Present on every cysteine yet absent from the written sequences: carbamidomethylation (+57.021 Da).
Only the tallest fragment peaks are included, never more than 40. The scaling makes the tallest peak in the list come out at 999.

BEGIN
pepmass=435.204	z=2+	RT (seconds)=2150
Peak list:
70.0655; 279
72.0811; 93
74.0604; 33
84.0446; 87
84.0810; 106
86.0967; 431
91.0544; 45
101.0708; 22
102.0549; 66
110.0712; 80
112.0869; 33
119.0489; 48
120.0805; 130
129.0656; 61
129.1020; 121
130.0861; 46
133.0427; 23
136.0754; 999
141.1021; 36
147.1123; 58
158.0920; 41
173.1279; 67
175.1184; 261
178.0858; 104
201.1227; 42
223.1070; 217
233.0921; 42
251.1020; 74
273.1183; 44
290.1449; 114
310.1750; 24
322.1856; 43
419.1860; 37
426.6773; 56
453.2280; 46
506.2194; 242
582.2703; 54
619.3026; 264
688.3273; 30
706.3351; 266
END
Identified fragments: 175.1184 [y1 +R]; 290.1449 [y2 +D]; 419.1860 [y3 +E]; 506.2194 [y4 +S]; 619.3026 [y5 +L]; 706.3351 [y6 +S]; 251.1020 [b2 +YS]; 158.0920 [y1-17]; 273.1183 [y2-17]; 688.3273 [y6-18]; 233.0921 [b2-18]; 223.1070 [a2]; 173.1279 [int SL-28]; 201.1227 [int SL]; 84.0446 [imm E-18]; 86.0967 [imm L/I]; 102.0549 [imm E]; 112.0869 [imm R-17]; 136.0754 [imm Y]
First choice: YSLSEDR (secure, 99%)
Intensity explained: 69%; Backbone bonds with an ion: 6 of 6

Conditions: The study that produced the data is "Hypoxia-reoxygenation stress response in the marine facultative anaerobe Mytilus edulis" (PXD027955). The sample was obtained from Mytilus edulis. Sample conditions: material: digestive gland mitochondria; extract: phosphoprotein enrichment; treatment: normoxic control. The sample was digested using trypsin. Measurements were performed with Q Exactive as the instrument.